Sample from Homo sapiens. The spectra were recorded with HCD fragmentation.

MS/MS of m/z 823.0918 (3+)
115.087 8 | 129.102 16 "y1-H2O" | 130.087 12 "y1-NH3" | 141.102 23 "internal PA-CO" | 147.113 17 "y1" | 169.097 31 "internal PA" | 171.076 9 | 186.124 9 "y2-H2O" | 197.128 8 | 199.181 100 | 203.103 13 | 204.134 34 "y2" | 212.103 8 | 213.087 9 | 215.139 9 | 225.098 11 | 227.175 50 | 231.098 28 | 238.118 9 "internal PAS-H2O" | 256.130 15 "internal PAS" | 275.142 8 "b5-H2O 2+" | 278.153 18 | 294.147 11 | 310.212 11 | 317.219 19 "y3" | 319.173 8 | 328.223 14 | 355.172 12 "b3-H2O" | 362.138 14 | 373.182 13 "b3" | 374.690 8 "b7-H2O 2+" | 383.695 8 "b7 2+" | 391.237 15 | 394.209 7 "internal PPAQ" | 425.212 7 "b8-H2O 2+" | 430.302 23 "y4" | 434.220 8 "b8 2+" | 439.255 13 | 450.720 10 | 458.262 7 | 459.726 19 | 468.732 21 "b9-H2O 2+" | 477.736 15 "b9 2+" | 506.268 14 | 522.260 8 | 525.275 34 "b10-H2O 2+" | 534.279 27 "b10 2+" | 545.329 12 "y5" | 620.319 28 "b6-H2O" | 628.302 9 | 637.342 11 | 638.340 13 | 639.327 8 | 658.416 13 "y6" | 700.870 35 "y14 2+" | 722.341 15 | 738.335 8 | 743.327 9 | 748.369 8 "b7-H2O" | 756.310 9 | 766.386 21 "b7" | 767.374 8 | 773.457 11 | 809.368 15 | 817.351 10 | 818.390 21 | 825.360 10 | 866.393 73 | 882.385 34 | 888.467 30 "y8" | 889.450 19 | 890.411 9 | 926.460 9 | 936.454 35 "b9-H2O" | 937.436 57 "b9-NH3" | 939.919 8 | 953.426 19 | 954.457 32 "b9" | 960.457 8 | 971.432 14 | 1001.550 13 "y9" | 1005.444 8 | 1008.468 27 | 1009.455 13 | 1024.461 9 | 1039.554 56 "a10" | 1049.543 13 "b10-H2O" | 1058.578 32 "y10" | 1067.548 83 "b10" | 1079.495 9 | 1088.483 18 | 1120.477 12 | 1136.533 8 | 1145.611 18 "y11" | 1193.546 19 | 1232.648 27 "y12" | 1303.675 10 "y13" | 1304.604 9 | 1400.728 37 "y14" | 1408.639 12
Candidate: ESRPPAQTSLPASSGLDDLDLLGK
Match confidence: 99%
Elemental formula: C105H175N29O39
Calculated monoisotopic mass: 2466.2602 Da
Precursor mass error: -2.7 ppm
Intensity explained: 51%
Backbone bonds with an ion: 17 of 23
From protein: ADP-ribosylation factor-binding protein GGA1 (GGA1, Q9UJY5)
Position in protein: 405-428
Precursor neutral mass: 2466.254 Da
Likely also present: LLTEM[Oxidation]VMSHSQGGAAAGSSEDLMK (3+), giving b2 227.175, y2 278.153, b3 328.223, y3 391.237, y4 506.268, y6 722.341, y7 809.368, y8 866.393, y10 1008.468, y12 1136.533, y13 1193.546, y15 1408.639